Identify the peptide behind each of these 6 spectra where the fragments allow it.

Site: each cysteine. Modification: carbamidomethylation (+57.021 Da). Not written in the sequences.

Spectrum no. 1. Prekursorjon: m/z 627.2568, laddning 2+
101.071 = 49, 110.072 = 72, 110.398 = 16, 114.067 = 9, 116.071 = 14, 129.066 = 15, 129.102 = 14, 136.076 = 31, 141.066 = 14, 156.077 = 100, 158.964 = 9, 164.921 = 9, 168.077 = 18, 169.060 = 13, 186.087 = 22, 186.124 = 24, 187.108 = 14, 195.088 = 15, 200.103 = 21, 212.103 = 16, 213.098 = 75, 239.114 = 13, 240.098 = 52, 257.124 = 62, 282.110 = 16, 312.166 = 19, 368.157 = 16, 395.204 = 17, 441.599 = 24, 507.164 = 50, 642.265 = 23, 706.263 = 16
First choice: QGAQYSCM[+15.9949]VGH
Match confidence: 99%
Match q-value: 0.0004
Order not shown by the fragments: Q1-G2, Q4-Y5, S6-M8
Marked peaks:
101.071 = 49 = a1, 110.072 = 72 = immonium H, 110.398 = 16 = none, 114.067 = 9 = none, 116.071 = 14 = none, 129.066 = 15 = int(GA), 129.102 = 14 = none, 136.076 = 31 = immonium Y, 141.066 = 14 = none, 156.077 = 100 = y1, 158.964 = 9 = none, 164.921 = 9 = none, 168.077 = 18 = b2-H2O, 169.060 = 13 = b2-NH3, 186.087 = 22 = b2, 186.124 = 24 = none, 187.108 = 14 = none, 195.088 = 15 = y2-H2O, 200.103 = 21 = int(AQ), 212.103 = 16 = none, 213.098 = 75 = y2, 239.114 = 13 = b3-H2O, 240.098 = 52 = b3-NH3, 257.124 = 62 = b3, 282.110 = 16 = none, 312.166 = 19 = y3, 368.157 = 16 = b4-NH3, 395.204 = 17 = y4-CH4SO, 441.599 = 24 = none, 507.164 = 50 = none, 642.265 = 23 = y6-CH4SO, 706.263 = 16 = y6

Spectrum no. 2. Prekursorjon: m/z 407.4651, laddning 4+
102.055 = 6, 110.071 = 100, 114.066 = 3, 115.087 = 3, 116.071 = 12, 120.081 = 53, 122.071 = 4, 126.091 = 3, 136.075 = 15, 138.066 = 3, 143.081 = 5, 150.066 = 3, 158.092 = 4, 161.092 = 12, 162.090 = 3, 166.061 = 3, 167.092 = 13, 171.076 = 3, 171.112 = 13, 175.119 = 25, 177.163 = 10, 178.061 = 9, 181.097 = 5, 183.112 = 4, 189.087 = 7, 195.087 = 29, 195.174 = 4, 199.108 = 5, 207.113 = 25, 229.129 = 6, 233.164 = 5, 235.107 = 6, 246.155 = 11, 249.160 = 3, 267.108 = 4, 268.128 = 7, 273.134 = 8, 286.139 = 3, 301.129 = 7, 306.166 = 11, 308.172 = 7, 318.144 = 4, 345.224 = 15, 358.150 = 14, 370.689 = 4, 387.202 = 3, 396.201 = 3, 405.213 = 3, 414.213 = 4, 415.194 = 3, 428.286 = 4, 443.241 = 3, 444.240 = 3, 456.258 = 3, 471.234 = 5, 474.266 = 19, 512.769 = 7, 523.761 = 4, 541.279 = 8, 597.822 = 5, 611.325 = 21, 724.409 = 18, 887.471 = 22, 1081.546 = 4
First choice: PTSFLGHYLHEVAR
Match confidence: 99%
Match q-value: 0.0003
Order not shown by the fragments: P1-T2
Marked peaks:
102.055 = 6 = immonium E, 110.071 = 100 = immonium H, 114.066 = 3 = none, 115.087 = 3 = none, 116.071 = 12 = none, 120.081 = 53 = immonium F, 122.071 = 4 = none, 126.091 = 3 = none, 136.075 = 15 = immonium Y, 138.066 = 3 = none, 143.081 = 5 = none, 150.066 = 3 = none, 158.092 = 4 = y1-NH3, 161.092 = 12 = int(TS-CO), 162.090 = 3 = none, 166.061 = 3 = none, 167.092 = 13 = int(GH-CO), 171.076 = 3 = int(TS-H2O), 171.112 = 13 = a2, 175.119 = 25 = y1, 177.163 = 10 = none, 178.061 = 9 = none, 181.097 = 5 = b2-H2O, 183.112 = 4 = none, 189.087 = 7 = int(TS), 195.087 = 29 = int(GH), 195.174 = 4 = none, 199.108 = 5 = b2, 207.113 = 25 = int(SF-CO), 229.129 = 6 = y2-NH3, 233.164 = 5 = none, 235.107 = 6 = int(SF), 246.155 = 11 = y2, 249.160 = 3 = none, 267.108 = 4 = int(HE), 268.128 = 7 = b3-H2O, 273.134 = 8 = int(HY-CO), 286.139 = 3 = b3, 301.129 = 7 = int(HY), 306.166 = 11 = y5^2, 308.172 = 7 = int(LGH), 318.144 = 4 = none, 345.224 = 15 = y3, 358.150 = 14 = int(GHY), 370.689 = 4 = b7^2, 387.202 = 3 = none, 396.201 = 3 = none, 405.213 = 3 = int(SFLG), 414.213 = 4 = int(HYL), 415.194 = 3 = b4-H2O, 428.286 = 4 = none, 443.241 = 3 = none, 444.240 = 3 = y7^2, 456.258 = 3 = y4-H2O, 471.234 = 5 = int(LGHY), 474.266 = 19 = y4, 512.769 = 7 = y8^2, 523.761 = 4 = none, 541.279 = 8 = y9^2, 597.822 = 5 = y10^2, 611.325 = 21 = y5, 724.409 = 18 = y6, 887.471 = 22 = y7, 1081.546 = 4 = y9

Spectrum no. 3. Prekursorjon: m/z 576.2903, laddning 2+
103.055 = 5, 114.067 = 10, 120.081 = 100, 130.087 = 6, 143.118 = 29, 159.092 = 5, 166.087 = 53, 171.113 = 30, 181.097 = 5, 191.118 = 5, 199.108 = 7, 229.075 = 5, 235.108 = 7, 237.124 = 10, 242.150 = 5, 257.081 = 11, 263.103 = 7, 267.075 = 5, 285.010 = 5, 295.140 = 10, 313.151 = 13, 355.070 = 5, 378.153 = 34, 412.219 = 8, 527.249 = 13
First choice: GLAPTNVDFAF
Match confidence: 60%
Marked peaks:
103.055 = 5 = none, 114.067 = 10 = none, 120.081 = 100 = immonium F, 130.087 = 6 = none, 143.118 = 29 = a2, 159.092 = 5 = none, 166.087 = 53 = y1, 171.113 = 30 = b2, 181.097 = 5 = int(PT-H2O), 191.118 = 5 = none, 199.108 = 7 = int(PT), 229.075 = 5 = none, 235.108 = 7 = int(DF-CO), 237.124 = 10 = y2, 242.150 = 5 = b3, 257.081 = 11 = none, 263.103 = 7 = int(DF), 267.075 = 5 = none, 285.010 = 5 = none, 295.140 = 10 = int(PTN-H2O), 313.151 = 13 = int(PTN), 355.070 = 5 = none, 378.153 = 34 = none, 412.219 = 8 = int(PTNV), 527.249 = 13 = int(PTNVD)

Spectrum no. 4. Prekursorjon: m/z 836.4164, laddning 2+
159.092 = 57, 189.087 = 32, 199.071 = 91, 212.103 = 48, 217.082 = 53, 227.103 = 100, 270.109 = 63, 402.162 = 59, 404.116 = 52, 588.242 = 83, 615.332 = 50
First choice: DTANWLEINPETGVI
Match confidence: 90%
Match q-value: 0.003
Order not shown by the fragments: D1-T2, A3-N4, L6-N9, P10-I15
Marked peaks:
159.092 = 57 = immonium W, 189.087 = 32 = a2, 199.071 = 91 = b2-H2O, 212.103 = 48 = int(NP), 217.082 = 53 = b2, 227.103 = 100 = int(PE), 270.109 = 63 = b3-H2O, 402.162 = 59 = b4, 404.116 = 52 = none, 588.242 = 83 = b5, 615.332 = 50 = y6

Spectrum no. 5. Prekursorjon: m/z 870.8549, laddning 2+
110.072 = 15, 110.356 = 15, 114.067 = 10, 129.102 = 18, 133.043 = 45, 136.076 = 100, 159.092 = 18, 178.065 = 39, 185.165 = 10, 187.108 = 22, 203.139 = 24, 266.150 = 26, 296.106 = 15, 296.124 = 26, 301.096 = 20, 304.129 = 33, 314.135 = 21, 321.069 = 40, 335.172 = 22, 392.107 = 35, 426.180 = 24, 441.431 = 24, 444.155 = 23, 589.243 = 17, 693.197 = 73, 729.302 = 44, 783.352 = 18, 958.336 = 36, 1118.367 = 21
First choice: CCAEGDPPACYGTVLA
Match confidence: 90%
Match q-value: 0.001
Order not shown by the fragments: E4-D6, P7-A9, Y11-V14, L15-A16
Marked peaks:
110.072 = 15 = none, 110.356 = 15 = none, 114.067 = 10 = none, 129.102 = 18 = none, 133.043 = 45 = a1, 136.076 = 100 = immonium Y, 159.092 = 18 = none, 178.065 = 39 = none, 185.165 = 10 = none, 187.108 = 22 = none, 203.139 = 24 = y2, 266.150 = 26 = int(PPA), 296.106 = 15 = none, 296.124 = 26 = none, 301.096 = 20 = none, 304.129 = 33 = none, 314.135 = 21 = none, 321.069 = 40 = b2, 335.172 = 22 = none, 392.107 = 35 = b3, 426.180 = 24 = int(PPAC), 441.431 = 24 = none, 444.155 = 23 = none, 589.243 = 17 = int(PPACY), 693.197 = 73 = b6, 729.302 = 44 = none, 783.352 = 18 = none, 958.336 = 36 = b9, 1118.367 = 21 = b10

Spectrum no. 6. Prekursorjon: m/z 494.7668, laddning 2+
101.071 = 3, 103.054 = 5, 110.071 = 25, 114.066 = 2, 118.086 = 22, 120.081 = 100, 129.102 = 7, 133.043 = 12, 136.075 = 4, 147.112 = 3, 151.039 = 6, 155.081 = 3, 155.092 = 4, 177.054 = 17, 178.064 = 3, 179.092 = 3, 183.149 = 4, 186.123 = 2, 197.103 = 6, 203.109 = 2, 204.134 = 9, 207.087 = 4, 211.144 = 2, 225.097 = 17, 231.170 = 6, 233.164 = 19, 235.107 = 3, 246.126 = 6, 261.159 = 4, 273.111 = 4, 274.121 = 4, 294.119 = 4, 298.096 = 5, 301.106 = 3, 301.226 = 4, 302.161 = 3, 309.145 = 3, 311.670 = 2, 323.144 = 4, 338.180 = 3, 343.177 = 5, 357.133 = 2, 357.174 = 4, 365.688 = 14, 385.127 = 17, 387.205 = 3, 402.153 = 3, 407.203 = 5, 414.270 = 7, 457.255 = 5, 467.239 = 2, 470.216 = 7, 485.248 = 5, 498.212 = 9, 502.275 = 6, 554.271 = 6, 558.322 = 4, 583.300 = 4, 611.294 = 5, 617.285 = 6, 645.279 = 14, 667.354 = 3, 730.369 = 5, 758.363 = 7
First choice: FLSHCLLV
Match confidence: 95%
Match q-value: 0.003
Order not shown by the fragments: F1-L2, S3-H4
Marked peaks:
101.071 = 3 = none, 103.054 = 5 = none, 110.071 = 25 = immonium H, 114.066 = 2 = none, 118.086 = 22 = y1, 120.081 = 100 = immonium F, 129.102 = 7 = none, 133.043 = 12 = immonium C(cam), 136.075 = 4 = none, 147.112 = 3 = none, 151.039 = 6 = none, 155.081 = 3 = none, 155.092 = 4 = none, 177.054 = 17 = none, 178.064 = 3 = none, 179.092 = 3 = none, 183.149 = 4 = none, 186.123 = 2 = none, 197.103 = 6 = int(SH-CO), 203.109 = 2 = none, 204.134 = 9 = none, 207.087 = 4 = int(SH-H2O), 211.144 = 2 = none, 225.097 = 17 = int(SH), 231.170 = 6 = y2, 233.164 = 19 = a2, 235.107 = 3 = none, 246.126 = 6 = int(CL-CO), 261.159 = 4 = b2, 273.111 = 4 = none, 274.121 = 4 = int(CL), 294.119 = 4 = none, 298.096 = 5 = int(HC), 301.106 = 3 = none, 301.226 = 4 = none, 302.161 = 3 = none, 309.145 = 3 = none, 311.670 = 2 = none, 323.144 = 4 = b5^2, 338.180 = 3 = int(LSH), 343.177 = 5 = none, 357.133 = 2 = none, 357.174 = 4 = none, 365.688 = 14 = none, 385.127 = 17 = int(SHC), 387.205 = 3 = int(CLL), 402.153 = 3 = none, 407.203 = 5 = none, 414.270 = 7 = none, 457.255 = 5 = a4, 467.239 = 2 = b4-H2O, 470.216 = 7 = none, 485.248 = 5 = b4, 498.212 = 9 = int(LSHC), 502.275 = 6 = none, 554.271 = 6 = none, 558.322 = 4 = none, 583.300 = 4 = none, 611.294 = 5 = none, 617.285 = 6 = a5, 645.279 = 14 = b5, 667.354 = 3 = none, 730.369 = 5 = a6, 758.363 = 7 = b6

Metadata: Sampled organism(s): Rattus norvegicus. Protein digestion was performed with trypsin.